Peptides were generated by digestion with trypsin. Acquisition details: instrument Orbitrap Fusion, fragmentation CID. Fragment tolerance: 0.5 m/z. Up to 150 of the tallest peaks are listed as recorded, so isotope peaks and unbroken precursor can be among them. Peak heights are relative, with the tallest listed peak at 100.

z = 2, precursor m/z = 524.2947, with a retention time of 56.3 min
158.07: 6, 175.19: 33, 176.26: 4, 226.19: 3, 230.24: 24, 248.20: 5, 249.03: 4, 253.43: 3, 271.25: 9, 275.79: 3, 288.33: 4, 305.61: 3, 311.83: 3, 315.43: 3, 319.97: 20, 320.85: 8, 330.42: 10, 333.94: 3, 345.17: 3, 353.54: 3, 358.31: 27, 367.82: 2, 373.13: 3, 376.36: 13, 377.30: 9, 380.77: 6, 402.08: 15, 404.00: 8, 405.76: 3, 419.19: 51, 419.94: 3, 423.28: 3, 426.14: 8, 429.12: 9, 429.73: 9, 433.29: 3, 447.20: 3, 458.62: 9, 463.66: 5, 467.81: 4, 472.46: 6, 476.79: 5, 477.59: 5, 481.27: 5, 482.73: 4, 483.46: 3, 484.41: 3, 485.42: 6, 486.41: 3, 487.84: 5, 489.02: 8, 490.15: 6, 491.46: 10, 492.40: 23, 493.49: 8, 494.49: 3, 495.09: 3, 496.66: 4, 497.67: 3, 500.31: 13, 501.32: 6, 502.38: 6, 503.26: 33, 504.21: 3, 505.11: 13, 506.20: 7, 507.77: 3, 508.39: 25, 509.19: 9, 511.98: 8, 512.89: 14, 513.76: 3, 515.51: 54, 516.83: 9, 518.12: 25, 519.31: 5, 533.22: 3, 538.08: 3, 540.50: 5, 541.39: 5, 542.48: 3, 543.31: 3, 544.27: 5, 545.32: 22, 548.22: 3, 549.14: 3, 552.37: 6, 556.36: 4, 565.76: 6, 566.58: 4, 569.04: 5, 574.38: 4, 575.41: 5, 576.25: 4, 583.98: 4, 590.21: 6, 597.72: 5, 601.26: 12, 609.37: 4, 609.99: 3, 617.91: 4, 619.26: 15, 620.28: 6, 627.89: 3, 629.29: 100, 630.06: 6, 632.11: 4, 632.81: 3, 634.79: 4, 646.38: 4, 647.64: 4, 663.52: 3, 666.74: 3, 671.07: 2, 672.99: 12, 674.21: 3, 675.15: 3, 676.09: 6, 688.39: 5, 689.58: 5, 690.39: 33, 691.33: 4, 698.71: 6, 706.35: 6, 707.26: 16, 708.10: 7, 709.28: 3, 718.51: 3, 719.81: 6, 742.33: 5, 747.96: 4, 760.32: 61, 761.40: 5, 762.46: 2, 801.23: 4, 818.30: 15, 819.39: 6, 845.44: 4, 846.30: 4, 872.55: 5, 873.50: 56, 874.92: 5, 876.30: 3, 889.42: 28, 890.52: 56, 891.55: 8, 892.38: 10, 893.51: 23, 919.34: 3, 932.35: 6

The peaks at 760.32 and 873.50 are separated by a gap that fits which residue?
The interval measures 113.18 and matches leucine or isoleucine (L/I), residue mass 113.08.

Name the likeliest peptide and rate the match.
(tmt)-QAAEMLR [confident, 98%]

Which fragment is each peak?
175.19  y1
271.25  y2-NH3
288.33  y2
330.42  a1
358.31  b1
419.19  y3
429.12  b2
500.31  b3
501.32  b3 M+1
515.51  precursor-H2O²⁺
601.26  y5-H2O or a4
619.26  y5
620.28  y5 M+1
629.29  b4
690.39  y6
691.33  y6 M+1
760.32  b5
761.40  b5 M+1
873.50  b6

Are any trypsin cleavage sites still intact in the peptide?
There are none.

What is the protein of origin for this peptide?
Uncharacterized protein (PAPYR_11747, A0ABQ8U8M4), residues 251 to 257.

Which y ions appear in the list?
y1, y2, y3, y5 and y6.

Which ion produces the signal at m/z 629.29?
m/z 629.29 is assigned as b4, that is, the first 4 residues (QAAE), charge 1+.